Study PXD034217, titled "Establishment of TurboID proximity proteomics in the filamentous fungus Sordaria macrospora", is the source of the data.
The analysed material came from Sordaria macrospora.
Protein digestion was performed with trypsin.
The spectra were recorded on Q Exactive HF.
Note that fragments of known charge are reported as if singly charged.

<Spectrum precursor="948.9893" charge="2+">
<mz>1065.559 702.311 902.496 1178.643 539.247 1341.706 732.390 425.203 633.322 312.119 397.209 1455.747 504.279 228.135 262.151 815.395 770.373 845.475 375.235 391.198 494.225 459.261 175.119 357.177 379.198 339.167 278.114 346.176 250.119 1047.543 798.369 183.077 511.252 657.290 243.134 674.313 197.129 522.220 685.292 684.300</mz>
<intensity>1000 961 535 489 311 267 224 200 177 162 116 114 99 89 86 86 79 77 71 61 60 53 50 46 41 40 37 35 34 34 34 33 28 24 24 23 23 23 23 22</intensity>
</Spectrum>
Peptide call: QAELNYIYGLVEELSR
Reliability: 99%
PTMs: none
Mass error: +0.6 ppm
Cleavages seen: 12 of 15
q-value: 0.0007
Protein: Uncharacterized protein (SMACR_05559, A0A8S8ZTV1)
Position in protein: 23-38
Protein's organism: Sordaria macrospora
Precursor neutral mass: 1895.964 Da
Termini: one end was not made by the enzyme
Assigned peaks: 1065.559 = y9 | 702.311 = b6-NH3 | 902.496 = y8 | 1178.643 = y10 | 539.247 = b5-NH3 | 1341.706 = y11 | 732.390 = y6 | 425.203 = b4-NH3 | 633.322 = y5 | 312.119 = b3-NH3 | 1455.747 = y12 | 504.279 = y4 | 228.135 = internal LN | 262.151 = y2 | 815.395 = b7-NH3 | 845.475 = y7 | 375.235 = y3 | 391.198 = internal LNY | 175.119 = y1 | 357.177 = internal ELN | 339.167 = internal ELN-H2O | 278.114 = internal NY | 250.119 = internal NY-CO | 1047.543 = y9-H2O | 183.077 = b2-NH3 | 243.134 = internal EL